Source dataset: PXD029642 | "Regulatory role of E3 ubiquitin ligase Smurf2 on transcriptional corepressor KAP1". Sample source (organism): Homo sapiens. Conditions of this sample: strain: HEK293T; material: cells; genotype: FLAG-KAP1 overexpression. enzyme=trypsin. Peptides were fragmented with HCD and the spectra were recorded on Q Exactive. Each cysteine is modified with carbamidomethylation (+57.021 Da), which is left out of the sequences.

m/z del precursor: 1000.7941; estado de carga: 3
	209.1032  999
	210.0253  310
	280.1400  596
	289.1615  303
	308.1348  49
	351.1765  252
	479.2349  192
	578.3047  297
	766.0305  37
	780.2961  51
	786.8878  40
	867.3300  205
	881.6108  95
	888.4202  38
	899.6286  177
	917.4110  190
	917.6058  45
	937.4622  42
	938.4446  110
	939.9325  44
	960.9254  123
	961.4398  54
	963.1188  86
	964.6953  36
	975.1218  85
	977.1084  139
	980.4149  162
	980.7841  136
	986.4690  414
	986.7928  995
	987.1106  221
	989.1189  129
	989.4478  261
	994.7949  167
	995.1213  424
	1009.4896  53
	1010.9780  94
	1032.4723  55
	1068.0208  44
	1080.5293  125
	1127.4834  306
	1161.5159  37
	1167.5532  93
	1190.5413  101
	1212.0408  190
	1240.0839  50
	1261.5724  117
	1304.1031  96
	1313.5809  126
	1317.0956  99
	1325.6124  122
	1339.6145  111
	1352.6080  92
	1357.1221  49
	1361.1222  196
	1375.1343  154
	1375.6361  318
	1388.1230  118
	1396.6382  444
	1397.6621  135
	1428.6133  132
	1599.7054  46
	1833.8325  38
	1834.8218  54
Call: AHAAQVTCVAASPHK[Carbamyl]DSVFLSCSEDNR
Estimated confidence: high
PTMs: carbamylation on K15
Calculated mass: 2999.3614 Da
Precursor mass error: -0.3 ppm
Explained intensity: 60%
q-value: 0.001
Neutral mass: 2999.360 Da
Order taken from the database: A1-H2, C8-V9, P13-H14, S17-V18, C22-D25, N26-R27
Explained peaks:
y2 289.1615
y6 780.2961
y7 867.3300
y8 980.4149
y9 1127.4834
y11 1313.5809
y12 1428.6133
y13 1599.7054
y15 1833.8325
y15++ 917.4110
y16++ 960.9254
y20++ 1161.5159
y21++ 1212.0408
y22++ 1261.5724
y23++ 1325.6124
y24++ 1361.1222
y25++ 1396.6382
b2 209.1032
b3 280.1400
b4 351.1765
b5 479.2349
b6 578.3047
b9 938.4446
b10 1009.4896
b11 1080.5293
b12 1167.5532
b15++ 786.8878
b18++ 937.4622
b19++ 1010.9780
y23-NH3++ 1317.0956
y24-NH3++ 1352.6080
y25-NH3++ 1388.1230
precursor-H2O+++ 994.7949
precursor-NH3+++ 995.1213
y15 isotope 1834.8218